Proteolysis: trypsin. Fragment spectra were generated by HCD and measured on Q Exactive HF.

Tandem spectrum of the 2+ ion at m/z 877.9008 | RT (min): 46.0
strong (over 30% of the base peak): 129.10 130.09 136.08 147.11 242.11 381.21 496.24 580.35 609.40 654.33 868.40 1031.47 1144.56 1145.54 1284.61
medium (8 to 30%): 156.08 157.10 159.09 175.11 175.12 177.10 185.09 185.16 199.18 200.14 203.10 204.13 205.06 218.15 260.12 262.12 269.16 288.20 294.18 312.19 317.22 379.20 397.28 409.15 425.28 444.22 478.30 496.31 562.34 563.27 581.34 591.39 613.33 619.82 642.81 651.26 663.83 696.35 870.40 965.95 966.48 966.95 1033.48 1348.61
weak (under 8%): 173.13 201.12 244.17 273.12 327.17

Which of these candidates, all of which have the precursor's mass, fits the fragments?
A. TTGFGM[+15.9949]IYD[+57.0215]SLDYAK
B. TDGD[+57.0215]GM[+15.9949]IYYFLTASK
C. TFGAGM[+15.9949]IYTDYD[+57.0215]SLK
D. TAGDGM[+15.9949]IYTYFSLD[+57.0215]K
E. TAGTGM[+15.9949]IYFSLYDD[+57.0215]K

Option: A; peptide: TTGFGM[+15.9949]IYD[+57.0215]SLDYAK. Ion types: b and y; matched: 11 for A, 1 for B, 1 for C, 1 for D and 1 for E.

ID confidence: 90%
Labelled peaks: 129.10 [y1-18] | 130.09 [y1-17] | 136.08 [immonium Y] | 147.11 [y1] | 175.11 [a2] | 185.09 [b2-18] | 200.14 [y2-18] | 201.12 [y2-17] | 203.10 [b2] | 205.06 [internal GM[+15.9949]] | 218.15 [y2] | 242.11 [b3-18] | 260.12 [b3] | 262.12 [internal GFG] | 381.21 [y3] | 409.15 [internal GFGM[+15.9949]] | 496.24 [y4] | 696.35 [y6] | 868.40 [y7] | 1031.47 [y8] | 1144.56 [y9] | 1284.61 [y11-64] | 1348.61 [y11]